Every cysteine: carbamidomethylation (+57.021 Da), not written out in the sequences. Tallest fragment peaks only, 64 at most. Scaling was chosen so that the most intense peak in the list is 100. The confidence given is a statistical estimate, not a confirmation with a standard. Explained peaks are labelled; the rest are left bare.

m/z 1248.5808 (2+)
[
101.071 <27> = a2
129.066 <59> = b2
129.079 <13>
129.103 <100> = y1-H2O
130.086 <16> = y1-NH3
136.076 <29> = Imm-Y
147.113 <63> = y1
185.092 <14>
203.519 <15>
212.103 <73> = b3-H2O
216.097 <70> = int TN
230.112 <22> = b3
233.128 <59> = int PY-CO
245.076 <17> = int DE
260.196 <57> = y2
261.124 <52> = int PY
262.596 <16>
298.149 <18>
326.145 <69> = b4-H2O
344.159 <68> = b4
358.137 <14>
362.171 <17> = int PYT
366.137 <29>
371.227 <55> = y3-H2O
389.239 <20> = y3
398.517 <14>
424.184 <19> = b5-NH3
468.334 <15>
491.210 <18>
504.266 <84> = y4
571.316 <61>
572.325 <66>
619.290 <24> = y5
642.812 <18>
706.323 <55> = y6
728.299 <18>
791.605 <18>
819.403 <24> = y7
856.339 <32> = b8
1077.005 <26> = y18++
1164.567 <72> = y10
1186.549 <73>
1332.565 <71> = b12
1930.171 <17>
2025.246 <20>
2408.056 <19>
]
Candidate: GATNPYTEANYKPTFLSDDELK with a sodium ion in place of a proton (+21.982 Da); the site is not settled
Assignment confidence: 90%
From protein: Basic helix-loop-helix ARNT-like protein 1 (BMAL1, O00327)
Protein's organism: Homo sapiens
Precursor neutral mass: 2495.147 Da

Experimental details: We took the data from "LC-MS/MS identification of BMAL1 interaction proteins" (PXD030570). The specimen is from Homo sapiens. Cleaved with trypsin. Data were collected with HCD fragmentation on Q Exactive.